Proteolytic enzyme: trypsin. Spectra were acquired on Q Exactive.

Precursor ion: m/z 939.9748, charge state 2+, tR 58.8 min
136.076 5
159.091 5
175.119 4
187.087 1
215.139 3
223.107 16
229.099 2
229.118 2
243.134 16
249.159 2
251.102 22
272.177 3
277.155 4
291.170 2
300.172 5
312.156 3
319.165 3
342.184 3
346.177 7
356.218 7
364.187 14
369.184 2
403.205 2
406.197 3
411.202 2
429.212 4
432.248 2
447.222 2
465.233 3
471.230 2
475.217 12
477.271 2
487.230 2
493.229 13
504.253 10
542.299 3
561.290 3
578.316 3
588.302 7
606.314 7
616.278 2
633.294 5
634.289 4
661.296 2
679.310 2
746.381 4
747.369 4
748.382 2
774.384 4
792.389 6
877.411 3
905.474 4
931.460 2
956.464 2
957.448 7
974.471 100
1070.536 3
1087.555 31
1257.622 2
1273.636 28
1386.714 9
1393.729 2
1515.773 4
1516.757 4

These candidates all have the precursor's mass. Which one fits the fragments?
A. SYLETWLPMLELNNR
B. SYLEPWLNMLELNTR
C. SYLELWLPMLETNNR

Result: C, SYLELWLPMLETNNR. How many b and y ions match? 7 for A, 6 for B and 17 for C.

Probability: 0.99
Peaks accounted for:
- y1, 175.12
- y3, 403.21
- y4, 504.25
- y5, 633.29
- y6, 746.38
- y7, 877.41
- y8, 974.47
- y9, 1087.56
- y10, 1273.64
- y11, 1386.71
- y12, 1515.77
- b2, 251.10
- b3, 364.19
- b4, 493.23
- b5, 606.31
- b6, 792.39
- b7, 905.47
- y4-NH3, 487.23
- y8-H2O, 956.46
- y8-NH3, 957.45
- y9-NH3, 1070.54
- b3-H2O, 346.18
- b4-H2O, 475.22
- b5-H2O, 588.30
- b6-H2O, 774.38
- a2, 223.11
- a4, 465.23
- a5, 578.32
- precursor-NH3(2+), 931.46
- LE-CO internal, 215.14
- PM internal, 229.10
- LE internal, 243.13
- YL-CO internal, 249.16
- LW-CO internal, 272.18
- YL internal, 277.16
- LW internal, 300.17
- LPM internal, 342.18
- LEL internal, 356.22
- YLE internal, 406.20
- ELW-H2O internal, 411.20
- ELW internal, 429.21
- PMLE internal, 471.23
- LELW internal, 542.30
- Y immonium, 136.08
- W immonium, 159.09